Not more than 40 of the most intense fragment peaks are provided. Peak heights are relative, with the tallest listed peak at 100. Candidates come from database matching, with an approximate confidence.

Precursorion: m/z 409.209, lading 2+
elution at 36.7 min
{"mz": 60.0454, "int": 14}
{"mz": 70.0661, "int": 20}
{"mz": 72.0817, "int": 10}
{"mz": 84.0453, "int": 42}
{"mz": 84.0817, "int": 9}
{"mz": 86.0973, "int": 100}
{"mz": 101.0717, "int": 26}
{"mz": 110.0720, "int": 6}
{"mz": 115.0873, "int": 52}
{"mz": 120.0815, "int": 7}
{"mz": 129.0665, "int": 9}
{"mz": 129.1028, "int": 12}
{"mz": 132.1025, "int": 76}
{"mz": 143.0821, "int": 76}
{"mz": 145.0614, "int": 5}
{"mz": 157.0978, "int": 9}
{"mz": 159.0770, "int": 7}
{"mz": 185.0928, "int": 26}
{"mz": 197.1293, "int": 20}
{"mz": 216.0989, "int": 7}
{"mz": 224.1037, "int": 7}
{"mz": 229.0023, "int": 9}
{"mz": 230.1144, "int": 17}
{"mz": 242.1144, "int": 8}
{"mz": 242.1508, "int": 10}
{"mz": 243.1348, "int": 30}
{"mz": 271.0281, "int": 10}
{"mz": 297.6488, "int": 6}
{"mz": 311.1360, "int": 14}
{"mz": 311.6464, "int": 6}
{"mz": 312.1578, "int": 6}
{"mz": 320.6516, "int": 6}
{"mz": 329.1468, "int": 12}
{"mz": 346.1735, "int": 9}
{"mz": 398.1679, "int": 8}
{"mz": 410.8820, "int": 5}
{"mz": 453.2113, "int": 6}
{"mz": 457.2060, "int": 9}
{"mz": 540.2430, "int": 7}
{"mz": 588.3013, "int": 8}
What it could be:
1) PSGSQTQI 0.85
2) anything else 0.15
Modifications: none | Formula: C33H56N10O14 | Theoretical neutral mass: 816.3977 Da | Matched intensity: 60% | Cleavages seen: 5 of 7 | Observed mass: 816.403 Da | Residues whose order the peaks leave open: P1-S2, T6-Q7
Peak identities: 60.0454 is imm S | 70.0661 is imm P | 84.0453 is imm Q-NH3 | 86.0973 is imm L/I | 101.0717 is imm Q | 132.1025 is y1+ | 145.0614 is int(SG) | 157.0978 is a2+ | 185.0928 is b2+ | 216.0989 is int(SQ) | 224.1037 is b3-H2O+ | 230.1144 is int(QT) | 242.1144 is b3+ | 242.1508 is y2-H2O+ | 243.1348 is y2-NH3+ | 311.1360 is b4-H2O+ | 329.1468 is b4+ | 457.2060 is b5+ | 540.2430 is b6-H2O+

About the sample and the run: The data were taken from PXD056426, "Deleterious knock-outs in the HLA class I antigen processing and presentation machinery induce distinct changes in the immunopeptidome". Origin (species): Homo sapiens. HLA-I complexes immunoprecipitated with cross-linked W6/32 antibody from 10^8 cells, C18 desalting, iRT spike-in; Easy-nLC 1200 with 450 mm C18 column, 120 min gradient, Q Exactive HF-X, DDA Top20 and DIA. Conditions of this sample: strain: HAP1; material: cultured cells; extract: HLA class I immunopeptides (W6/32 immunoprecipitation). Peptides analyzed as is, no protease digest. Fragmented by HCD.